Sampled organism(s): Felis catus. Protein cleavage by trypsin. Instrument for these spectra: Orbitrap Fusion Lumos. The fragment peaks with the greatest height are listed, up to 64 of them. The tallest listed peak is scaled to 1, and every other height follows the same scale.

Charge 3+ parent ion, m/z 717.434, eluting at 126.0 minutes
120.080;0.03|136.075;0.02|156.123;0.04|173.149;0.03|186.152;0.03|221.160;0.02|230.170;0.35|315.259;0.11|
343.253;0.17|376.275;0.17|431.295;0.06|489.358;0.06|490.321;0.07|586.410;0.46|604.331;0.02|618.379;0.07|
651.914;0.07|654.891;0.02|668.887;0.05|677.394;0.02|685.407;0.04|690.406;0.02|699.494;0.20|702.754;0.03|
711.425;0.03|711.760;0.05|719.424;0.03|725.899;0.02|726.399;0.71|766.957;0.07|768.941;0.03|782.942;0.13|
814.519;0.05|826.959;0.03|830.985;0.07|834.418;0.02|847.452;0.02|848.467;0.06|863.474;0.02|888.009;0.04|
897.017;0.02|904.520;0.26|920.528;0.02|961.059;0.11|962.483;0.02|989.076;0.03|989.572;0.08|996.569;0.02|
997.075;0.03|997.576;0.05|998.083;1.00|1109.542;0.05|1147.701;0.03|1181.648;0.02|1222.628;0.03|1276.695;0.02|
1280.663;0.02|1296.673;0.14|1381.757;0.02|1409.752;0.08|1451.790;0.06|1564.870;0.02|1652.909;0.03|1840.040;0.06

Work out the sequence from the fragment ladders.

The precursor ion at m/z 717.434 carries charge 3+, so its neutral mass is 2149.280 Da.

y series read C-terminus first; origin at water plus a proton (19.018):
y1 376.275: +357.257 = K(+229.16)
y2 489.358: +113.083 = L/I
y3 586.410: +97.052 = P
y4 699.494: +113.084 = L/I
y5 814.519: +115.025 = D
Last y ion to whole peptide (MH+): 1335.77 = residues not identified by this step

b series read N-terminus first; origin at a proton (1.007):
b1 343.253: +342.246 = L/I with the terminal +229.16
b2 490.321: +147.068 = F
b3 618.379: +128.058 = Q
b4 719.424: +101.045 = T
b5 848.467: +129.043 = E
b ion 1451.790: +603.323 = residues not identified by this step
b ion 1564.870: +113.080 = L/I
Step from the last b ion to MH+ less water: 567.41 = residues not identified by this step

Across the two ladders, b 848.467 to the complement of y 814.519: 488.31 = a gap (could be K(+229.16) + M, in either order)

The steps fix [+229.1629]-LFQTE<488.31>DLPLK[+229.1629], where a mass stands for residues that they leave open. L = Leu or Ile.

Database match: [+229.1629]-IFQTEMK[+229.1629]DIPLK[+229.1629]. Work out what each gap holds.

- MK[+229.1629]: calculated 488.298, observed 488.31
Total: 2149.279 Da calculated, 2149.280 Da from the precursor.

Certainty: 99%
Identified fragments: {"y1": 376.275, "y2": 489.358, "y3": 586.410, "y4": 699.494, "y5": 814.519, "y7(2+)": 651.914, "y9(2+)": 766.957, "y10(2+)": 830.985, "y11(2+)": 904.520, "b1": 343.253, "b2": 490.321, "b3": 618.379, "b4": 719.424, "b5": 848.467, "b7(2+)": 668.887, "b8": 1451.790, "b8(2+)": 726.399, "b9": 1564.870, "b9(2+)": 782.942, "b11(2+)": 888.009, "b6-17": 962.483, "a1": 315.259, "p-18(3+)": 711.425, "p-17(3+)": 711.760, "internal MK[+229.1629]D": 604.331, "immonium F": 120.080, "intact tag": 230.170}